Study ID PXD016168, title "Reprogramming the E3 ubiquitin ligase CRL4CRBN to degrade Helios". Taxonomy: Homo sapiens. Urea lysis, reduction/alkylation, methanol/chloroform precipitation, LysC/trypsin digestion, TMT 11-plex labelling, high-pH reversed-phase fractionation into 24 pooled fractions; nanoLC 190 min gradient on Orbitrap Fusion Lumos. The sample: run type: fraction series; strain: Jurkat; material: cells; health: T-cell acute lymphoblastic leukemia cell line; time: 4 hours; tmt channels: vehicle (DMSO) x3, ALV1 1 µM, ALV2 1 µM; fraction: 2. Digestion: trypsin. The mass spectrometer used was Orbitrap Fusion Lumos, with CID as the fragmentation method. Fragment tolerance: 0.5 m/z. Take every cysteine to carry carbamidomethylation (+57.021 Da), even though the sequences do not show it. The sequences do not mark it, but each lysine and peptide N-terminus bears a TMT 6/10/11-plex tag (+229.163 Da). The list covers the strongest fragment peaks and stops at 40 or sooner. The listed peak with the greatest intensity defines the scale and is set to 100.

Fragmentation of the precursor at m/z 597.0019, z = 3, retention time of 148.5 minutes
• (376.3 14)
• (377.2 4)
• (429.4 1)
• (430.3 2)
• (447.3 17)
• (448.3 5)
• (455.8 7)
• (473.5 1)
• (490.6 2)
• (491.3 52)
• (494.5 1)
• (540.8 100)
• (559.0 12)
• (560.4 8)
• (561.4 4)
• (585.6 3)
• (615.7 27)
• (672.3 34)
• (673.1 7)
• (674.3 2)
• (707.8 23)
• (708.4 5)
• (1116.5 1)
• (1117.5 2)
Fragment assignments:
* 376.3 = y(1)
* 447.3 = y(2)
* 560.4 = y(3)
* 615.7 = b(8)(2+)
* 672.3 = b(9)(2+)
* 707.8 = b(10)(2+)
* 559.0 = y(7)(2+) or b(7)(2+)
* 377.2 = y(1) isotope
* 448.3 = y(2) isotope
Peptide matches: {"NEAEWQEILAK": "99%"}
Molecular formula: C75[13C]8H131N17[15N]2O24; Monoisotopic mass: 1787.9823 Da; Precursor error: +0.9 ppm; Matched intensity: 43%; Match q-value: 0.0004; Organism: Homo sapiens; Measured neutral mass: 1787.984 Da; Order not fixed by the main ion series: N1-I8